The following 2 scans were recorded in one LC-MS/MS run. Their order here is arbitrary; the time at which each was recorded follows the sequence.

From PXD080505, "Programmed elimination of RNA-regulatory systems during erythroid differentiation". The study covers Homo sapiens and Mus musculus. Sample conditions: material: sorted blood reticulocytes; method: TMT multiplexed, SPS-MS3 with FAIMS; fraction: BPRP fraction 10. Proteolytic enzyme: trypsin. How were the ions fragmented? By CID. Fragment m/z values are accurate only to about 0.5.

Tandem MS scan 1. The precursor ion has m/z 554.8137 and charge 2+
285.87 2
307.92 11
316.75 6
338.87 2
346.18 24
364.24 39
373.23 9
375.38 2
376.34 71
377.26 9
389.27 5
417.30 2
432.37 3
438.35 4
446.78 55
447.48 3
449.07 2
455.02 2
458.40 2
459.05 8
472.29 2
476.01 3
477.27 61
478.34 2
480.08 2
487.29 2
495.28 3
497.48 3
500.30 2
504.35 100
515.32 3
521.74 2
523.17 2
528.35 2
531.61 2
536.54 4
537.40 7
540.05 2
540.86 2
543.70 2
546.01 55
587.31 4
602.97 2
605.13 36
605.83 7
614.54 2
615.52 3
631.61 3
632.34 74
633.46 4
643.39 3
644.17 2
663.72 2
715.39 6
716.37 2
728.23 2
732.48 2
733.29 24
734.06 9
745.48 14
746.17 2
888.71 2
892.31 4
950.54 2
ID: DTFLQQK[+229.1629]
Est. probability: 99%
Annotated peaks: 376.34 is y1 | 504.35 is y2 | 632.34 is y3 | 745.48 is y4 | 373.23 is y4^2 | 446.78 is y5^2 | 364.24 is b3 | 477.27 is b4 | 605.13 is b5 | 733.29 is b6 | 487.29 is y2-NH3 | 346.18 is b3-H2O | 587.31 is b5-H2O | 715.39 is b6-H2O | 546.01 is precursor-H2O^2 | 377.26 is y1 iso1 | 478.34 is b4 iso1 | 633.46 is y3 iso1
tR = 22.2 min

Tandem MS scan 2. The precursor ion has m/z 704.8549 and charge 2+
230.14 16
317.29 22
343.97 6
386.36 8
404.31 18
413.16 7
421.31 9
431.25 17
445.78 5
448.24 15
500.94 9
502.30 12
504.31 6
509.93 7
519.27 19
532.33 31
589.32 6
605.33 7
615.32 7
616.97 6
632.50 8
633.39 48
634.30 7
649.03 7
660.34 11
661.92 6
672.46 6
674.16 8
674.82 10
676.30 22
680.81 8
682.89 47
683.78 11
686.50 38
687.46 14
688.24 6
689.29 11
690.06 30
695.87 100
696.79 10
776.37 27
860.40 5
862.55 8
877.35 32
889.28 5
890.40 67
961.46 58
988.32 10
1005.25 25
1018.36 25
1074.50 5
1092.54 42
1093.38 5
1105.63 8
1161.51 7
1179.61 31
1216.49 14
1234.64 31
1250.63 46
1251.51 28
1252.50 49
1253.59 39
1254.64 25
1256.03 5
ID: [+229.1629]-SSQTAWAGSER
Est. probability: 99%
Annotated peaks: 448.24 is y4 | 519.27 is y5 | 776.37 is y7 | 877.35 is y8 | 1005.25 is y9 | 1092.54 is y10 | 317.29 is b1 | 404.31 is b2 | 532.33 is b3 | 633.39 is b4 | 890.40 is b6 | 961.46 is b7 | 1018.36 is b8 | 1105.63 is b9 | 1234.64 is b10 | 431.25 is y4-NH3 | 502.30 is y5-NH3 | 860.40 is y8-NH3 | 1074.50 is y10-H2O | 386.36 is b2-H2O | 615.32 is b4-H2O | 1216.49 is b10-H2O | 504.31 is a3 | 605.33 is a4 | 862.55 is a6 | 695.87 is precursor-H2O^2 | 634.30 is b4 iso1 | 1093.38 is y10 iso1
tR = 9.7 min